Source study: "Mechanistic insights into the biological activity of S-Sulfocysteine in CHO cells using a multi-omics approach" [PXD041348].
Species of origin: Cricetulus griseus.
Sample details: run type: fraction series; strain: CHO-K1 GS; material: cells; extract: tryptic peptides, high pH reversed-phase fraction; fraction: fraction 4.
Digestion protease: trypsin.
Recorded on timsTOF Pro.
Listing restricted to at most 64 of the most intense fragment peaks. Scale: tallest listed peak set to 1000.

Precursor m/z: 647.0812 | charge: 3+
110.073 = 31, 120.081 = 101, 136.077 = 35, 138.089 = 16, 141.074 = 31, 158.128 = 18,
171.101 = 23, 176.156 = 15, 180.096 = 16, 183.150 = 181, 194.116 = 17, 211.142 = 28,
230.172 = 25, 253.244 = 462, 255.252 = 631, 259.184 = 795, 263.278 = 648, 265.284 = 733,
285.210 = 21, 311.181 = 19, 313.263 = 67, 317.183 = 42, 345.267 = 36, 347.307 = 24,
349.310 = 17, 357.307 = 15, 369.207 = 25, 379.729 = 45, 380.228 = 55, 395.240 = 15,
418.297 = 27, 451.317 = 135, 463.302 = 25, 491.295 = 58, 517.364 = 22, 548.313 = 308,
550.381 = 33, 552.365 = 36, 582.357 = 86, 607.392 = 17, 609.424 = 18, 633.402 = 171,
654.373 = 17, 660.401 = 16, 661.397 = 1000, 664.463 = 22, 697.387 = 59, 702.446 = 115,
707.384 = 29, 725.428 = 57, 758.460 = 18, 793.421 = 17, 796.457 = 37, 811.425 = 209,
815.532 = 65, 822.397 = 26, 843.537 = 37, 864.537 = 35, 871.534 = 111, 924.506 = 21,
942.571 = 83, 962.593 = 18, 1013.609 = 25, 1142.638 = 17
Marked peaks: 120.081 is immonium F | 418.297 is b1 | 451.317 is y1 | 517.364 is b2 | 550.381 is y2 | 702.446 is b4 | 815.532 is b5 | 864.537 is y6 | 962.593 is b6
Best candidate: (tmtpro)-LVGQIFLGGSIVK(tmtpro) (confidence 90%)
Modified residues: a TMTpro tag on the N-terminus and a TMTpro tag on K13; Chemical formula: C79[13C]14H157N17[15N]4O22; Theoretical neutral mass: 1938.2163 Da; Precursor error: +2.8 ppm; Matched intensity: 8%; Cleavages seen: 8 of 12